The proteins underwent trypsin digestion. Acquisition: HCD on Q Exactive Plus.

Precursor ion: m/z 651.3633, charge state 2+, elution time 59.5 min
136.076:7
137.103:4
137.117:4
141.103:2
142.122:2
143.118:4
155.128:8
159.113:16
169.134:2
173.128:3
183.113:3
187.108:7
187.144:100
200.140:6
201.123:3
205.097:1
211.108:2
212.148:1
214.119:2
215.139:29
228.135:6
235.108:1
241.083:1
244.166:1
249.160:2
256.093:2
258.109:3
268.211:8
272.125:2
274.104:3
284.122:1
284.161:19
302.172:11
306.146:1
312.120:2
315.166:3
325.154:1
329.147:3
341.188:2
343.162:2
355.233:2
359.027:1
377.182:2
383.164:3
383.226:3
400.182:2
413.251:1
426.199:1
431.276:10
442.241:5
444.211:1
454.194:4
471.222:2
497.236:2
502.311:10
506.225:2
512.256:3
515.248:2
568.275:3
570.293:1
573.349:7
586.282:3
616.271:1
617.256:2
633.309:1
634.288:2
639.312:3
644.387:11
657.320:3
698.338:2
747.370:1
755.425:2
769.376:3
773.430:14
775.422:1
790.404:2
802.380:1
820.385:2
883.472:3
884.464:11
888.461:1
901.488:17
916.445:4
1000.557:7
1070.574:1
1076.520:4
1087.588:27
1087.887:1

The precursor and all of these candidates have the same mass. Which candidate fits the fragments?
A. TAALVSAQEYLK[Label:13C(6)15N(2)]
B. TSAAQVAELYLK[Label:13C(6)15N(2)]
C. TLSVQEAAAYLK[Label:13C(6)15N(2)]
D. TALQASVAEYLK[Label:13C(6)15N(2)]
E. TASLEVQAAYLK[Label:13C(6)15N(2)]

Answer: C (TLSVQEAAAYLK[Label:13C(6)15N(2)]). Count the b and y ions that match: 3 for A, 3 for B, 12 for C, 3 for D and 5 for E.

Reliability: almost certain
Explained peaks:
ion	m/z
imm Y	136.076
y1-H2O	137.117
y1	155.128
int(SV-CO)	159.113
int(LS-CO)	173.128
int(LS-H2O)	183.113
int(SV)	187.108
a2	187.144
int(VQ-CO)	200.140
int(LS)	201.123
int(AAA)	214.119
b2	215.139
int(VQ)	228.135
int(AY)	235.108
int(QE)	258.109
y2	268.211
int(EAA)	272.125
b3-H2O	284.161
b3	302.172
int(AAY)	306.146
int(SVQ)	315.166
int(QEA)	329.147
int(EAAA)	343.162
int(AAAY)	377.182
b4-H2O	383.226
int(QEAA)	400.182
y3	431.276
y8-H2O++	442.241
int(SVQE)	444.211
y4	502.311
y5	573.349
y6	644.387
y7-H2O	755.425
y7	773.430
y8-H2O	883.472
y8-NH3	884.464
y8	901.488
y9	1000.557
y10	1087.588